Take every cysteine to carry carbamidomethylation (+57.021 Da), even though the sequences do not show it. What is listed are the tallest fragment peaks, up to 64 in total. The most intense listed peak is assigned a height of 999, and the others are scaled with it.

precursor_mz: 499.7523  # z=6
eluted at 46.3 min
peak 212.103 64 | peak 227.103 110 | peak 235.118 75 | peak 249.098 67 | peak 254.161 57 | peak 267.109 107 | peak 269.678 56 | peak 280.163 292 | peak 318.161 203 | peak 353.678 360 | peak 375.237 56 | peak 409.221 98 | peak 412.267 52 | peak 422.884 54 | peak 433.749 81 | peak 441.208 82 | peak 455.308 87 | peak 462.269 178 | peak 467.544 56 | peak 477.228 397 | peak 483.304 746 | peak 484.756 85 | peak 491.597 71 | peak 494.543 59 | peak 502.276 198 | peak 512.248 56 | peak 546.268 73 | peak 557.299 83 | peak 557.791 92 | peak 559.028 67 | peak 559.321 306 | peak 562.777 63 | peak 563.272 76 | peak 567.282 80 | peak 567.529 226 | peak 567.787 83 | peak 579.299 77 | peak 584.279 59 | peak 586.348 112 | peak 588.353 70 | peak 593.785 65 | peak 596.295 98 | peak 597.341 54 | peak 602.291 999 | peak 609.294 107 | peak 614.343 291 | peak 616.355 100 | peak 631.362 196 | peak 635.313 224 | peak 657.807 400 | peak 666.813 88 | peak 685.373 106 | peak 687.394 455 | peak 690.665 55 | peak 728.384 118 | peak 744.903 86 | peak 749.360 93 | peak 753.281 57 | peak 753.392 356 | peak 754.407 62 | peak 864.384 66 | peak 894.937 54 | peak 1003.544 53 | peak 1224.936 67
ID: VRGVAM(ox)NPVEHPHGGGNHQHIGHPSTVR (15%) or VRGVAMNPVEH(ox)PHGGGNHQHIGHPSTVR (15%) or VRGVAMNPVEHPH(ox)GGGNHQHIGHPSTVR (15%) or VRGVAMNPVEHPHGGGNH(ox)QHIGHPSTVR (15%)
The site of the modification is ambiguous.
Observed mass: 2992.470 Da
Peaks accounted for (top candidate): 280.163 y5^2 | 375.237 y3 | 412.267 b4 | 433.749 y8^2 | 455.308 a5 | 462.269 y4 | 483.304 b5 | 502.276 y9^2 | 557.299 y10-H2O^2 | 557.791 y10-NH3^2 | 559.321 y5 | 753.392 y7 | 1003.544 y9

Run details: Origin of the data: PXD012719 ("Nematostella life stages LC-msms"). Organism of origin: Nematostella vectensis. The protease here was trypsin. MS/MS on Q Exactive, fragmentation by HCD.